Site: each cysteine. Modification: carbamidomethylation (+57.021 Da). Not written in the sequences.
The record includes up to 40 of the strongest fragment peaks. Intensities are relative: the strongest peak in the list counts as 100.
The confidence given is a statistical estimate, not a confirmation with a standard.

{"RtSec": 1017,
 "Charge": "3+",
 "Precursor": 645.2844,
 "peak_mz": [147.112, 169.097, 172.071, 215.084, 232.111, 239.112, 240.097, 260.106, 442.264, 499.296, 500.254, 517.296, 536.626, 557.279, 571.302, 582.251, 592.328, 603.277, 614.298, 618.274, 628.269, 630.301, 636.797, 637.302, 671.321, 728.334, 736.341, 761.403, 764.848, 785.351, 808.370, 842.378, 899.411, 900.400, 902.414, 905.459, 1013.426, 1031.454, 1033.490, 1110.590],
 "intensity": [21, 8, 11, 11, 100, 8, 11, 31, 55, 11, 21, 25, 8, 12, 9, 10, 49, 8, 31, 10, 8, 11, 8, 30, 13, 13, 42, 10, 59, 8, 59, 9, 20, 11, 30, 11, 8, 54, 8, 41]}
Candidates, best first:
#1 GGGM[Oxidation]SGPDRGFGGGGGGGGGNPR	confident, 99%
Molecular formula: C75H116N30O29S; Calculated monoisotopic mass: 1932.8245 Da; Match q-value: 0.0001; Precursor neutral mass: 1932.831 Da; Order not shown by the fragments: P7-D8, R9-F11, G19-R23
Interpreted peaks:
* 500.25 = y5
* 557.28 = y6 +G
* 614.30 = y7 +G
* 671.32 = y8 +G
* 728.33 = y9 +G
* 785.35 = y10 +G
* 842.38 = y11 +G
* 899.41 = y12 +G
* 630.30 = y15^2+ +RGF
* 736.34 = y17^2+ +PD
* 764.85 = y18^2+ +G
* 808.37 = y19^2+ +S
* 172.07 = b3 +GGG

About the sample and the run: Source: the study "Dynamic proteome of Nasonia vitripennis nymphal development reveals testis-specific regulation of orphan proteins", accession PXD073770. organism=Nasonia vitripennis. Digestion: trypsin. Acquisition instrument: Q Exactive HF.